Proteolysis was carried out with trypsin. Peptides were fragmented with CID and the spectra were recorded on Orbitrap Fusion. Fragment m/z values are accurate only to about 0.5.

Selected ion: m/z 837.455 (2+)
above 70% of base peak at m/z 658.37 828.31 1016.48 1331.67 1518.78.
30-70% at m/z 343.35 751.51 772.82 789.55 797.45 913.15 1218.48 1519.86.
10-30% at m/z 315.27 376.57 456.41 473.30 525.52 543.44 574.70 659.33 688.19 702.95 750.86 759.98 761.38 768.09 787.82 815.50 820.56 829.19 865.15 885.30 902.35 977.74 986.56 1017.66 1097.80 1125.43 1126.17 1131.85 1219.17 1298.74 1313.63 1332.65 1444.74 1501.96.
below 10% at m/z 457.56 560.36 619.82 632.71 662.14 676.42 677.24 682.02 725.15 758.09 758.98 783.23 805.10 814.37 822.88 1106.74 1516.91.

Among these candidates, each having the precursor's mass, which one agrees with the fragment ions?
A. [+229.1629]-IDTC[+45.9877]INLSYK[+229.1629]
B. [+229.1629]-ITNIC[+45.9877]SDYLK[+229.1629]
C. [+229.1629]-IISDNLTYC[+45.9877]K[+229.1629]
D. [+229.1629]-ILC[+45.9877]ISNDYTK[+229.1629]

[+229.1629]-IISDNLTYC[+45.9877]K[+229.1629], candidate C. For the b and y ions, the match counts are 4 for A, 5 for B, 17 for C and 7 for D.

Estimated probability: 99%
Fragment matches: y1 = 376.57, y3 = 688.19, y4 = 789.55, y5 = 902.35, y6 = 1016.48, y8 = 1218.48, y9 = 1331.67, b1 = 343.35, b2 = 456.41, b3 = 543.44, b4 = 658.37, b7 = 986.56, b9 = 1298.74, y9-H2O = 1313.63, a1 = 315.27, b3-H2O or y2 = 525.52, y7 or b8-H2O = 1131.85, parent-H2O 2+ = 828.31, b2 M+1 = 457.56, b4 M+1 = 659.33, y6 M+1 = 1017.66, y9 M+1 = 1332.65